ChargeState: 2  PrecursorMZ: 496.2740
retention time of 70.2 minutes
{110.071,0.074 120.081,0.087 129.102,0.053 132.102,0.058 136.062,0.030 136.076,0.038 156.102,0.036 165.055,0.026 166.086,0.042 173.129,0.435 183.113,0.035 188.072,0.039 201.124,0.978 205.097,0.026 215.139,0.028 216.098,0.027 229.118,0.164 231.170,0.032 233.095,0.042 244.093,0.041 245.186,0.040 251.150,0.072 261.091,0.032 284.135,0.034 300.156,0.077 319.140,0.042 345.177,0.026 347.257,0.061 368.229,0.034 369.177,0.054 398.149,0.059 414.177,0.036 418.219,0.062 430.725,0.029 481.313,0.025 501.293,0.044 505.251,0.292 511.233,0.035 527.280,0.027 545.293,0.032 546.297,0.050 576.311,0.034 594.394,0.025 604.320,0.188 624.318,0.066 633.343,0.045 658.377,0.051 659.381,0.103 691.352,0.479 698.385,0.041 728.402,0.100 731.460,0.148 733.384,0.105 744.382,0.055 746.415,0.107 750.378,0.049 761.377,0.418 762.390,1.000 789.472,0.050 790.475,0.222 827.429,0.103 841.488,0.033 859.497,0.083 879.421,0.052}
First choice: MEHLIHVL (prob. 0.99)
Modified residues: none | Elemental formula: C45H74N12O11S | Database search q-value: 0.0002 | Organism: Homo sapiens | Residues the ladder does not order: M1-E2
Fragment assignments:
{110.071,0.074 [H immonium] 120.081,0.087 [?] 129.102,0.053 [?] 132.102,0.058 [y1] 136.062,0.030 [?] 136.076,0.038 [?] 156.102,0.036 [?] 165.055,0.026 [?] 166.086,0.042 [?] 173.129,0.435 [?] 183.113,0.035 [?] 188.072,0.039 [?] 201.124,0.978 [?] 205.097,0.026 [?] 215.139,0.028 [?] 216.098,0.027 [?] 229.118,0.164 [?] 231.170,0.032 [y2] 233.095,0.042 [a2] 244.093,0.041 [?] 245.186,0.040 [?] 251.150,0.072 [?] 261.091,0.032 [b2] 284.135,0.034 [?] 300.156,0.077 [?] 319.140,0.042 [?] 345.177,0.026 [?] 347.257,0.061 [?] 368.229,0.034 [y3] 369.177,0.054 [?] 398.149,0.059 [b3] 414.177,0.036 [?] 418.219,0.062 [?] 430.725,0.029 [b7 2+] 481.313,0.025 [y4] 501.293,0.044 [?] 505.251,0.292 [?] 511.233,0.035 [b4] 527.280,0.027 [?] 545.293,0.032 [?] 546.297,0.050 [?] 576.311,0.034 [?] 594.394,0.025 [y5] 604.320,0.188 [?] 624.318,0.066 [b5] 633.343,0.045 [?] 658.377,0.051 [?] 659.381,0.103 [?] 691.352,0.479 [?] 698.385,0.041 [?] 728.402,0.100 [?] 731.460,0.148 [y6] 733.384,0.105 [a6] 744.382,0.055 [?] 746.415,0.107 [?] 750.378,0.049 [?] 761.377,0.418 [b6] 762.390,1.000 [?] 789.472,0.050 [?] 790.475,0.222 [?] 827.429,0.103 [?] 841.488,0.033 [?] 859.497,0.083 [?] 879.421,0.052 [?]}
Looks chimeric with: DIASVSGRW (2+, m/z 495.75): y1 205.097, b2 229.118, b3 300.156, y3 418.219, y4 505.251, y5 604.320, y6 691.352, y7 762.390

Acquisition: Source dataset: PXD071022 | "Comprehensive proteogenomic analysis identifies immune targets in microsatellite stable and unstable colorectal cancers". The material is from Homo sapiens. The sample: material: primary tumor tissue (large intestine); clinical group: colorectal adenocarcinoma; extract: HLA class I peptides (W6/32 immunoprecipitation). The peptides under study were measured in the absence of a protease digestion step. Measurements were performed with Orbitrap Ascend as the instrument.